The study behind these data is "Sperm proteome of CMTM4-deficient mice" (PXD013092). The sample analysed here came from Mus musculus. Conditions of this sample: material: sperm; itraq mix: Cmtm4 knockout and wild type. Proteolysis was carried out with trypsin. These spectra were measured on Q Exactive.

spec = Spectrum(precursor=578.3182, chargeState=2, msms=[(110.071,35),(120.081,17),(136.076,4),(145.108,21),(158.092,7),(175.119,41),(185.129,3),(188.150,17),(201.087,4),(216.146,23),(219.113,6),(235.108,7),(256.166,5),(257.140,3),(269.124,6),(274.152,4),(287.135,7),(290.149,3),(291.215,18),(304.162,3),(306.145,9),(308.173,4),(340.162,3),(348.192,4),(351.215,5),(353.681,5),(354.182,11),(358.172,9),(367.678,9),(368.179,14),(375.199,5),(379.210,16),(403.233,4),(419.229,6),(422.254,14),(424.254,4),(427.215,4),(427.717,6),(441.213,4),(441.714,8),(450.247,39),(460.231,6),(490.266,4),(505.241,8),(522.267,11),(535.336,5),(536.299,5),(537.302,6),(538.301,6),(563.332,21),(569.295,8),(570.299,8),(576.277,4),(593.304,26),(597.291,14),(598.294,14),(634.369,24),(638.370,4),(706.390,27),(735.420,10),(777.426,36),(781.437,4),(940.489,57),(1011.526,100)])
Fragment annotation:
  940.489 y8
  175.119 y1
  450.247 b3
  777.426 y7
  706.390 y6
  593.304 y5
  634.369 b5
  216.146 b1
  563.332 b4
  145.108 intact tag
  188.150 a1
  120.081 imm(F)
  379.210 b2
  422.254 a3
  522.267 y4
  358.172 y3-NH3
  505.241 y4-NH3
  235.108 YA internal
  287.135 y2-NH3
  158.092 y1-NH3
  219.113 AF internal
  419.229 YALA internal
  351.215 a2
  256.166 ALA internal
  375.199 y3
  535.336 a4
  348.192 YAL internal
  201.087 AE internal
  781.437 b6
  576.277 y5-NH3
  136.076 imm(Y)
  403.233 ALAF internal
  290.149 AFA internal
  185.129 AL internal
  304.162 y2
First choice: (+144.10)-AYALAFAER
Estimated confidence: confident
PTMs: an iTRAQ 4-plex tag on the N-terminus; Molecular formula: C51[13C]3H82N13[15N]O14; Calculated monoisotopic mass: 1154.6206 Da; Source protein: Peroxisomal multifunctional enzyme type 2 (Hsd17b4, P51660); Position in protein: 24-32; Taxon: Mus musculus; Residues whose order the peaks leave open: none